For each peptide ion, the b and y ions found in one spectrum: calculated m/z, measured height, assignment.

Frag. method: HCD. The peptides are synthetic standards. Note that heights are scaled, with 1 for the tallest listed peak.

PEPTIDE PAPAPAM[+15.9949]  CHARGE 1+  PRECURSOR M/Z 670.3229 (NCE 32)
166.053:0.250 "y1";
169.097:0.680 "b2";
266.150:0.570 "b3";
334.143:1.000 "y3";
337.187:0.910 "b4";
502.233:0.370 "y5";
505.277:0.310 "b6"

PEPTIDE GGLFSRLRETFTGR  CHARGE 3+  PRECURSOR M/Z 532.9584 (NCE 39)
115.050:0.098 "b2";
175.119:1.000 "y1";
228.134:0.294 "b3";
232.140:0.098 "y2";
333.188:0.177 "y3";
433.728:0.059 "y7++";
444.264:0.177 "b8++";
480.257:0.255 "y4";
490.270:0.196 "y8++";
508.785:0.078 "b9++";
559.309:0.098 "b10++";
581.304:0.431 "y5";
611.836:0.098 "y10++";
632.844:0.078 "b11++";
683.367:0.078 "b12++";
685.370:0.078 "y11++";
710.347:0.235 "y6";
711.878:0.137 "b13++";
731.420:0.039 "b7"

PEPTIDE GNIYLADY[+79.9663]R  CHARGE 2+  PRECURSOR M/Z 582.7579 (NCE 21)
172.072:0.330 "b2";
175.119:0.050 "y1";
285.156:0.510 "b3";
418.149:0.140 "y2";
440.684:0.050 "y6++";
448.219:0.230 "b4";
497.226:0.210 "y7++";
533.176:0.260 "y3";
554.247:0.120 "y8++";
561.303:0.220 "b5";
604.213:0.860 "y4";
632.340:0.060 "b6";
717.297:0.860 "y5";
747.367:0.020 "b7";
880.360:1.000 "y6";
993.444:0.110 "y7"

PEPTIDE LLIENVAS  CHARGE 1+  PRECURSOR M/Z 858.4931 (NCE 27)
177.087:0.010 "y2";
227.175:0.530 "b2";
276.155:0.020 "y3";
340.259:0.270 "b3";
390.198:0.070 "y4";
469.302:0.270 "b4";
519.241:0.100 "y5";
583.345:0.470 "b5";
632.325:0.060 "y6";
682.413:1.000 "b6";
753.451:0.230 "b7"

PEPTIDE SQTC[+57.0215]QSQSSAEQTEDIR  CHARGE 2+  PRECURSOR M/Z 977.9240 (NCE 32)
175.119:0.220 "y1";
216.098:0.510 "b2";
288.203:0.930 "y2";
317.146:0.200 "b3";
403.230:0.180 "y3";
477.176:0.150 "b4";
532.273:0.150 "y4";
605.235:0.110 "b5";
633.320:0.360 "y5";
692.267:0.090 "b6";
761.379:0.300 "y6";
819.855:0.020 "y14++";
820.325:0.040 "b7";
870.379:0.020 "y15++";
890.421:0.380 "y7";
907.357:0.050 "b8";
961.458:0.340 "y8";
1048.491:0.560 "y9";
1135.523:1.000 "y10";
1263.581:0.370 "y11";
1350.613:0.890 "y12";
1478.672:0.280 "y13";
1638.702:0.160 "y14";
1739.750:0.130 "y15"

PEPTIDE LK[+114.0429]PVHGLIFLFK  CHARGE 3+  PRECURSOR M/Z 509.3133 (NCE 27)
147.113:0.140 "y1";
294.181:0.120 "y2";
345.208:0.180 "b5++";
356.229:0.160 "b2";
373.719:0.140 "b6++";
407.265:0.040 "y3";
430.261:0.130 "b7++";
486.803:0.110 "b8++";
487.795:0.370 "y8++";
537.329:0.050 "y9++";
552.350:0.090 "b4";
554.334:0.080 "y4";
560.337:0.170 "b9++";
585.855:1.000 "y10++";
616.879:0.100 "b10++";
667.418:0.120 "y5";
689.409:0.020 "b5";
690.414:0.030 "b11++";
706.924:0.260 "y11++";
780.502:0.070 "y6";
837.523:0.350 "y7";
859.515:0.020 "b7";
972.599:0.020 "b8";
974.582:0.070 "y8";
1073.651:0.010 "y9";
1119.667:0.030 "b9";
1170.703:0.010 "y10";
1232.751:0.020 "b10"

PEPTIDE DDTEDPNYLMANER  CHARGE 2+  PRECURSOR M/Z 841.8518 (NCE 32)
175.119:0.130 "y1";
231.061:0.170 "b2";
332.109:0.140 "b3";
418.204:0.100 "y3";
489.242:0.290 "y4";
554.266:0.050 "y9++";
576.178:0.040 "b5";
620.282:0.340 "y5";
733.366:0.350 "y6";
896.429:0.180 "y7";
1010.472:0.130 "y8";
1107.525:1.000 "y9";
1222.552:0.180 "y10";
1351.595:0.040 "y11"

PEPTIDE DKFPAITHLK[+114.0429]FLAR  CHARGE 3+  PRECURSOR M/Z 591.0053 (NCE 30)
175.119:0.040 "y1";
244.129:0.150 "b2";
246.156:0.020 "y2";
359.240:0.010 "y3";
391.198:0.210 "b3";
499.798:0.050 "y7++";
506.309:0.040 "y4";
550.322:0.070 "y8++";
606.864:0.050 "y9++";
642.383:0.080 "y10++";
690.909:1.000 "y11++";
748.446:0.070 "y5";
764.443:0.350 "y12++";
861.531:0.080 "y6";
998.589:0.060 "y7";
1099.637:0.080 "y8";
1212.721:0.020 "y9";
1283.758:0.020 "y10"

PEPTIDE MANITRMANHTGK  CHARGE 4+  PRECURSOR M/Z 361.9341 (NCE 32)
147.113:0.650 "y1";
203.085:0.180 "b2";
204.134:0.930 "y2";
221.624:0.140 "y4++";
305.182:1.000 "y3";
317.128:0.040 "b3";
344.184:0.070 "b6++";
442.241:0.200 "y4";
508.259:0.780 "y9++";
556.284:0.420 "y5";
564.801:0.390 "y10++";
621.822:0.290 "y11++";
627.321:0.140 "y6";
687.361:0.410 "b6";
758.361:0.110 "y7"

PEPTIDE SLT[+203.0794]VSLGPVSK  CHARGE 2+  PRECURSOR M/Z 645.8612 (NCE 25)
147.113:0.030 "y1";
201.123:0.620 "b2";
234.145:0.140 "y2";
430.266:0.360 "y4";
487.287:0.760 "y5";
505.250:0.030 "b3";
600.372:0.330 "y6";
687.404:1.000 "y7";
786.472:0.540 "y8";
1090.599:0.040 "y9"

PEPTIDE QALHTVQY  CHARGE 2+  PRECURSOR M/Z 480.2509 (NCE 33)
182.081:1.000 "y1";
200.103:0.050 "b2";
276.150:0.050 "b5++";
310.140:0.140 "y2";
313.187:0.140 "b3";
325.685:0.040 "b6++";
380.703:0.170 "y6++";
389.714:0.020 "b7++";
450.246:0.110 "b4";
551.294:0.180 "b5";
647.315:0.030 "y5";
650.362:0.280 "b6";
760.399:0.090 "y6";
778.421:0.060 "b7";
831.436:0.020 "y7"

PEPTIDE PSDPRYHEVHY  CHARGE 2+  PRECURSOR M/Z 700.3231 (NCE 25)
300.119:0.110 "b3";
319.140:0.220 "y2";
418.208:0.060 "y3";
491.723:0.020 "b8++";
541.257:0.020 "b9++";
547.251:0.020 "y4";
550.767:1.000 "y8++";
608.281:0.010 "y9++";
609.786:0.450 "b10++";
684.310:0.010 "y5";
853.395:0.020 "b7";
982.438:0.070 "b8";
1081.506:0.160 "b9";
1100.527:0.100 "y8"

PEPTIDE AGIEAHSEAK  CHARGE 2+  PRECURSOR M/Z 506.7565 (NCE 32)
129.066:0.100 "b2";
147.113:0.370 "y1";
218.150:0.460 "y2";
242.150:0.200 "b3";
286.145:0.040 "y5++";
321.664:0.060 "y6++";
347.193:0.050 "y3";
371.193:0.110 "b4";
386.185:0.170 "y7++";
434.225:0.320 "y4";
442.230:0.040 "b5";
442.727:0.290 "y8++";
471.238:0.430 "y9++";
571.283:0.400 "y5";
579.289:0.090 "b6";
642.321:0.620 "y6";
666.321:0.050 "b7";
771.363:1.000 "y7";
795.363:0.200 "b8";
866.400:0.120 "b9";
884.447:0.110 "y8";
941.469:0.080 "y9"